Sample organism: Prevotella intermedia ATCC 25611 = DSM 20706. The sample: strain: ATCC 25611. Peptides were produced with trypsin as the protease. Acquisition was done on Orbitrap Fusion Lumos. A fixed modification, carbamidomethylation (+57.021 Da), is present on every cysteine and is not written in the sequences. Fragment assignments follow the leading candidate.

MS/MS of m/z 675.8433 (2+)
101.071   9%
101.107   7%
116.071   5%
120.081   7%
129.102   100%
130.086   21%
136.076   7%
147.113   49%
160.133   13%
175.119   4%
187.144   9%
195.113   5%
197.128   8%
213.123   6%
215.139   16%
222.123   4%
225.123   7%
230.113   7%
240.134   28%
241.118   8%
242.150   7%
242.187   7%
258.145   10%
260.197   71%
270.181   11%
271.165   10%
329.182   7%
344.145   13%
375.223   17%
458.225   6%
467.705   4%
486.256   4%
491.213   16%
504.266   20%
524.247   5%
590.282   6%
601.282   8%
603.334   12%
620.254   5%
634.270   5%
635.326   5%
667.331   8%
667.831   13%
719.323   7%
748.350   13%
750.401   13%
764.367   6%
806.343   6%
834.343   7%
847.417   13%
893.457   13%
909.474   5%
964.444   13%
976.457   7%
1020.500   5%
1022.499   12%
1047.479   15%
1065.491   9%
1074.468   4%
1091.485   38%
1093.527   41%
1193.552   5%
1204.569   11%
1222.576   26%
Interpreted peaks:
* 147.11 = y1
* 260.20 = y2
* 375.22 = y3
* 504.27 = y4
* 603.33 = y5
* 750.40 = y6
* 893.46 = y7
* 1022.50 = y8
* 1093.53 = y9
* 1222.58 = y10
* 258.15 = b2
* 329.18 = b3
* 458.23 = b4
* 601.28 = b5
* 748.35 = b6
* 847.42 = b7
* 976.46 = b8
* 1091.49 = b9
* 1204.57 = b10
* 129.10 = y1-H2O
* 130.09 = y1-NH3
* 242.19 = y2-H2O
* 486.26 = y4-H2O
* 240.13 = b2-H2O
* 241.12 = b2-NH3
* 1074.47 = b9-NH3
* 101.11 = a1
* 667.33 = parent-NH3++
* 344.15 = int AEE[Methyl]
* 491.21 = int AEE[Methyl]F
* 120.08 = imm(F)
* 667.83 = parent-NH3++ 13C
Assignment: KEAEE[Methyl]FVEDIK (good, 90%)
Modifications: methylation on E5; Calculated mass: 1349.6715 Da; Explained intensity: 73%; Backbone bonds with an ion: 10 of 10; Residues the ladder does not order: none